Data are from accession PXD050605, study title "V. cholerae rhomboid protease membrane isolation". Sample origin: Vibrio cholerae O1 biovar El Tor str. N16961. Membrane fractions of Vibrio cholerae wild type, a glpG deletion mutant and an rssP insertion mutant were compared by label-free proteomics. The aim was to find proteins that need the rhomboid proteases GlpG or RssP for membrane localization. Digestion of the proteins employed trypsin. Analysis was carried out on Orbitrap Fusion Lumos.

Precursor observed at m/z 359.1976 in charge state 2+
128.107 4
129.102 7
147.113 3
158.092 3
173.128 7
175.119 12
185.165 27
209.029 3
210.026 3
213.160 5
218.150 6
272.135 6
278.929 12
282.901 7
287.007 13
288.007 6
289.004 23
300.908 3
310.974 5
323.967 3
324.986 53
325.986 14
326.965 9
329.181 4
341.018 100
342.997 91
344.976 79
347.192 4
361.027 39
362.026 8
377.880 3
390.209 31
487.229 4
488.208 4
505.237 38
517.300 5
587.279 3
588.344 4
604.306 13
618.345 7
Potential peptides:
  IVDTGGR	99%
Mods: none; Formula: C29H52N10O11; Calculated mass: 716.3817 Da; Precursor mass error: -1.5 ppm; Matched intensity: 22%; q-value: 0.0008; From protein: Large ribosomal subunit protein bL31 (rpmE, Q9KNQ2); Residues: 51-57; Species: Vibrio cholerae; Observed mass: 716.381 Da
Annotation:
ion	m/z
y(1) +R	175.119
y(4) +TGG	390.209
y(5) +D	505.237
y(6) +V	604.306
b(2) +IV	213.160
y(1)-NH3	158.092
y(3)-NH3	272.135
y(5)-H2O	487.229
y(5)-NH3	488.208
y(6)-NH3	587.279
a(2)	185.165